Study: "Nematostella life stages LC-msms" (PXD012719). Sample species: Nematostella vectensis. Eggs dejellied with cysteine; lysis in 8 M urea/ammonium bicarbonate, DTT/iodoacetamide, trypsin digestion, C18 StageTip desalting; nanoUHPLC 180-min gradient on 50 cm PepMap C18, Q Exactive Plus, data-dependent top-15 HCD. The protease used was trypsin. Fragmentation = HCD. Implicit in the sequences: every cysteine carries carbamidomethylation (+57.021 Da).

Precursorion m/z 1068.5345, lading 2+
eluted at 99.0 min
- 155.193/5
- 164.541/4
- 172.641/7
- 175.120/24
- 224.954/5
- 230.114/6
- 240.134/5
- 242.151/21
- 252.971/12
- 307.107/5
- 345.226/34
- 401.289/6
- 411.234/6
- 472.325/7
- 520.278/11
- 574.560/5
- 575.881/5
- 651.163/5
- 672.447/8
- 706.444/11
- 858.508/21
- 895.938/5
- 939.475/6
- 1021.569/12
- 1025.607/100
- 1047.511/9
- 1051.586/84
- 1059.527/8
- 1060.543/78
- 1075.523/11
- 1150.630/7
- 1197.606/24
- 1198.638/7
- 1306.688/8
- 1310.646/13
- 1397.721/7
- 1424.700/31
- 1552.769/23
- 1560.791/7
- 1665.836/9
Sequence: IQTQLQNCEYGESIALLR (0.90)
Modifications: only the fixed ones
Calculated monoisotopic mass: 2135.0681 Da
Mass error: -6.4 ppm
Share of listed intensity explained: 30%
Bonds covered: 12 of 17
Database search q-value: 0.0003
Residues the ladder does not order: I1-Q2, T3-Q4, G11-E12, S13-I14
Peak labels: 1424.700 -> y12+, 175.120 -> y1+, 1552.769 -> y13+, 858.508 -> y8+, 242.151 -> b2+, 1310.646 -> y11+, 1021.569 -> y9+, 1665.836 -> y14+, 672.447 -> y6+, 1059.527 -> p-H2O++, 1150.630 -> y10+, 472.325 -> y4+, 401.289 -> y3+, 939.475 -> y16-NH3++